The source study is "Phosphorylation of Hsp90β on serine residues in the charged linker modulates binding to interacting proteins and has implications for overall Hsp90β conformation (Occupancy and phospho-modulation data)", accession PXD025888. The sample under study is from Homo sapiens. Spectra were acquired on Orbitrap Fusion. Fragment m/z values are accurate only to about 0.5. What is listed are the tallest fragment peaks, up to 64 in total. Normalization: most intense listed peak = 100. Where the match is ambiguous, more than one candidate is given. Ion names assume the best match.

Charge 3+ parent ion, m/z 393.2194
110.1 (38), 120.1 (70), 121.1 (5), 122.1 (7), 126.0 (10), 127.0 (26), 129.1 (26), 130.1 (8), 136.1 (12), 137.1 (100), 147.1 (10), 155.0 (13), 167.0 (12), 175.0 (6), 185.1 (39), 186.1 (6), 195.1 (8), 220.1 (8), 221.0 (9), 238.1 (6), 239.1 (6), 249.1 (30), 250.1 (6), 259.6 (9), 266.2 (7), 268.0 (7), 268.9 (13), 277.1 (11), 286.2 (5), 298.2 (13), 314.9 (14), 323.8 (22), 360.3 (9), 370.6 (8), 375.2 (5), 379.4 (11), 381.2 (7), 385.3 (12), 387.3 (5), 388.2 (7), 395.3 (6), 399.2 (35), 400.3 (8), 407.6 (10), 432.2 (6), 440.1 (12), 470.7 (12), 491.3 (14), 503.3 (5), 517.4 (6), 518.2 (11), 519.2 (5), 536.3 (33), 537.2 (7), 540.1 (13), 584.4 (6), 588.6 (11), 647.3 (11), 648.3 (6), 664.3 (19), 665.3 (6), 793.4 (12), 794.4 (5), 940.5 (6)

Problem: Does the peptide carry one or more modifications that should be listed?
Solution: Yes. Modification list: a heavy SILAC label on K2 and a heavy SILAC label on R9.

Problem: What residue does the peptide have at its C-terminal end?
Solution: Arginine [R].

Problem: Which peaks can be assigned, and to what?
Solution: imm(H) (110.1); imm(F) (120.1); y1-H2O+ (167.0); y1+ (185.1); b2-H2O+ (220.1); b2-NH3+ (221.0); b2+ (238.1); b4-NH3++ or b4-H2O++ (249.1); y4++ (268.9); y2+ (298.2); y5-H2O++ (323.8); b3+ (385.3); y6-H2O++ (388.2); y3+ (399.2); y3+ iso1 (400.3); y7++ (470.7); y4-H2O+ (518.2); y4-H2O+ iso1 (519.2); y4+ (536.3); y4+ iso1 (537.2); y5-NH3+ (647.3); y5-NH3+ iso1 (648.3); y5+ (664.3); y5+ iso1 (665.3); y6+ (793.4); y6+ iso1 (794.4); y7+ (940.5)

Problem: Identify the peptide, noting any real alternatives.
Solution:
1. TK[+8.0142]FEQHTIR[+10.0083], 99%

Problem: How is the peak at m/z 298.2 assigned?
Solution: m/z: 298.2 | Ion: y2+ | Description: the last 2 residues (IR), charge 1+